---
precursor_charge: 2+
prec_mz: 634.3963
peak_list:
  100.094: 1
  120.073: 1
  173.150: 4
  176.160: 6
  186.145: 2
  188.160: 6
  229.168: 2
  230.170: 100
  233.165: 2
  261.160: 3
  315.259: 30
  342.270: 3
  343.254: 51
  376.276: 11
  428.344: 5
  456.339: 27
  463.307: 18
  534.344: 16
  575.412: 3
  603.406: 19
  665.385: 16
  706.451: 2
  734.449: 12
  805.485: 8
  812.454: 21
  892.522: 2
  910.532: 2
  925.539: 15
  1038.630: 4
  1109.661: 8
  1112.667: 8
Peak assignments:
230.170 intact tag
343.254 b1+
315.259 a1+
456.339 b2+
812.454 y5+
603.406 b3+
463.307 y2+
534.344 y3+
665.385 y4+
925.539 y6+
734.449 b4+
376.276 y1+
805.485 b5+
428.344 a2+
575.412 a3+
261.160 internal IF
706.451 a4+
892.522 b6+
233.165 internal IF-CO
Peptide call: [+229.1629]-IIFMASK[+229.1629]
Conf.: confident, 99%
Calculated mass: 1266.7776 Da; Error: +0.4 ppm; Matched intensity: 88%; Bonds covered: 6 of 6; Taxon: Homo sapiens; Precursor neutral mass: 1266.778 Da

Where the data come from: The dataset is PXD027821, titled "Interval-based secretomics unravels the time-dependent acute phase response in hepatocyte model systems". Sample organism: Homo sapiens. Experimental condition: material: secretome (cell culture supernatant). Proteins were cut into peptides with trypsin. The instrument used was Q Exactive.